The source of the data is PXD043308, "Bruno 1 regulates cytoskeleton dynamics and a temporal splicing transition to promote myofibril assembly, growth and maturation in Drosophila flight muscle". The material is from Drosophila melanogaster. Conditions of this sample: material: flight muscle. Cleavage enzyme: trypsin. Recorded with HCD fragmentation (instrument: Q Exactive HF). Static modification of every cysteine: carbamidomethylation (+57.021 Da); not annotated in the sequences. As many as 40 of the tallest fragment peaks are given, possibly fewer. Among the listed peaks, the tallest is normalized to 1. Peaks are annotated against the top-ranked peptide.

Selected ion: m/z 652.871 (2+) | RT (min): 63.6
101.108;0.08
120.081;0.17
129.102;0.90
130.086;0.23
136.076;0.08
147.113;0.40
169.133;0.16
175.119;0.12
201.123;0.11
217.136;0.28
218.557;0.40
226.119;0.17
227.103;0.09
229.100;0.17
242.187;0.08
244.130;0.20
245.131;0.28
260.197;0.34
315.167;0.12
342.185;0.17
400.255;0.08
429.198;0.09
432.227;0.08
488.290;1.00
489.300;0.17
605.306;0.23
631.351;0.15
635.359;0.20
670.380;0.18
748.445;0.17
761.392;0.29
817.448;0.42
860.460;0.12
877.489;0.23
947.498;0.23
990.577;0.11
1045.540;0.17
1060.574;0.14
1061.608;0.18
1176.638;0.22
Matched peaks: {"147.113": "y1 +K", "260.197": "y2 +L", "488.290": "y4 +PM", "635.359": "y5 +F", "748.445": "y6 +L", "877.489": "y7 +E", "990.577": "y8 +L", "1061.608": "y9 +A", "1176.638": "y10 +D", "244.130": "b2 +KD", "315.167": "b3 +A", "670.380": "b6 +LEL", "817.448": "b7 +F", "1045.540": "b9 +PM", "129.102": "y1-H2O", "130.086": "y1-NH3", "242.187": "y2-H2O", "860.460": "y7-NH3", "226.119": "b2-H2O", "227.103": "b2-NH3", "101.108": "a1", "229.100": "internal PM", "245.131": "internal FP", "342.185": "internal PML", "429.198": "internal DALE", "120.081": "imm(F)"}
Likeliest peptide: KDALELFPMLK, 99%
PTMs: none; Formula: C61H101N13O16S; Matched intensity: 72%; Backbone bonds with an ion: 9 of 10; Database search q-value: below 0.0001; Source protein: Glycerol-3-phosphate dehydrogenase (Gpo1, Q7K569); Position in protein: 192-202; Species: Drosophila melanogaster; Order not shown by the fragments: P8-M9